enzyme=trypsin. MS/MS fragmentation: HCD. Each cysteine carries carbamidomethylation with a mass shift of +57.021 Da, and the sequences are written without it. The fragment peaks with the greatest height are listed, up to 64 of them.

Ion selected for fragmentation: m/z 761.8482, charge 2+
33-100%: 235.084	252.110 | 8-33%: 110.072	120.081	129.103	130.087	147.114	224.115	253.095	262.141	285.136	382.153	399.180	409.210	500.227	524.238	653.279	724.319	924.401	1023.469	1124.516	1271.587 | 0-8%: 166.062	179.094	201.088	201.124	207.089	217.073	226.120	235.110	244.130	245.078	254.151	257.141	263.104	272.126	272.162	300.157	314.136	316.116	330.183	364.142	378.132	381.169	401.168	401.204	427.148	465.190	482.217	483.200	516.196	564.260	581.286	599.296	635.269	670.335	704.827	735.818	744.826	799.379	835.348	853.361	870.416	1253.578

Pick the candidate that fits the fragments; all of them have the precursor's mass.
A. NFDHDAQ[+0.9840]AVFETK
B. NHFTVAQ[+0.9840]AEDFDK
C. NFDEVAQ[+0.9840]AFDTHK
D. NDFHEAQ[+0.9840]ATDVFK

B, sequence NHFTVAQ[+0.9840]AEDFDK.

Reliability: 99%
Peak assignments:
ion	m/z
y_1	147.114
y_2	262.141
y_3	409.210
y_4	524.238
y_5	653.279
y_6	724.319
y_7	853.361
y_8	924.401
y_9	1023.469
y_10	1124.516
y_11	1271.587
y_12^2	704.827
b_2	252.110
b_3	399.180
b_4	500.227
b_5	599.296
b_6	670.335
b_7	799.379
b_8	870.416
y_1-18	129.103
y_1-17	130.087
y_2-18	244.130
y_5-18	635.269
y_7-18	835.348
y_11-18	1253.578
b_2-17	235.084
b_3-18	381.169
b_3-17	382.153
b_4-18	482.217
b_4-17	483.200
b_5-18	581.286
a_2	224.115
internal AQ[+0.9840]	201.088
internal TV	201.124
internal DF-28	235.110
internal ED	245.078
internal TVA-18	254.151
internal HF-28	257.141
internal DF	263.104
internal AQ[+0.9840]A	272.126
internal TVA	272.162
internal HF	285.136
internal VAQ[+0.9840]	300.157
internal AED	316.116
internal DFD	378.132
internal AQ[+0.9840]AE	401.168
internal TVAQ[+0.9840]	401.204
imm(H)	110.072
imm(F)	120.081